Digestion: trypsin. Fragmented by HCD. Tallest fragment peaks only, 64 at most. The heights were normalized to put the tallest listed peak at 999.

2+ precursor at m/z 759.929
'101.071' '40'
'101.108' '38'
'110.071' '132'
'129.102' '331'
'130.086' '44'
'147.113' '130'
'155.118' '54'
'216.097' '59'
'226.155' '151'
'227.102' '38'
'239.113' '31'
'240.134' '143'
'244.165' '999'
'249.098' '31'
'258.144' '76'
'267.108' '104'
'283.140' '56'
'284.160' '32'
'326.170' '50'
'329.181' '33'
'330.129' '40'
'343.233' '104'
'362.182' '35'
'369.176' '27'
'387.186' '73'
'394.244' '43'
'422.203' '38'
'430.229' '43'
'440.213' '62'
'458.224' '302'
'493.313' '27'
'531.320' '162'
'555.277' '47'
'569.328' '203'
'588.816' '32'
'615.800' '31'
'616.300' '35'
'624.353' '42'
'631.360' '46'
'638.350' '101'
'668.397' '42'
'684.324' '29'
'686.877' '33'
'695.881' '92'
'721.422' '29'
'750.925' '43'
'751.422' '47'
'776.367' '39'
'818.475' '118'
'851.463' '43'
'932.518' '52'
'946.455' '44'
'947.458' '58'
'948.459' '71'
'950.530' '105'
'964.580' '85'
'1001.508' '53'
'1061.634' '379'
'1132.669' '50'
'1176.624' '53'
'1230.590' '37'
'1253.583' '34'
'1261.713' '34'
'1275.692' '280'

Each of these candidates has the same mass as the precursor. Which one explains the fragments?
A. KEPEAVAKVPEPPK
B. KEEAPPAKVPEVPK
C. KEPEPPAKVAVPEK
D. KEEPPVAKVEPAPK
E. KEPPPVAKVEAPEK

Answer: B

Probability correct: 99%
Matched peaks: y_1 +K (147.113); y_2 +P (244.165); y_3 +V (343.233); y_5 +PE (569.328); y_6 +V (668.397); y_9 +PAK (964.580); y_10 +P (1061.634); y_10 2+ (531.320); y_11 +A (1132.669); y_12 +E (1261.713); y_12 2+ (631.360); y_13 2+ +E (695.881); b_2 +KE (258.144); b_3 +E (387.186); b_4 +A (458.224); b_5 +P (555.277); b_8 +PAK (851.463); b_9 +V (950.530); b_11 +PE (1176.624); b_11 2+ (588.816); b_12 +V (1275.692); b_12 2+ (638.350); b_13 2+ +P (686.877); y_1-H2O (129.102); y_1-NH3 (130.086); y_2-H2O (226.155); b_2-H2O (240.134); b_3-H2O (369.176); b_4-H2O (440.213); b_9-H2O (932.518); a_1 (101.108); a_4 (430.229); precursor-H2O 2+ (750.925); precursor-NH3 2+ (751.422); internal PE (227.102); internal VPE (326.170); internal EEA (330.129); internal PPAK (394.244); internal PPAKV (493.313)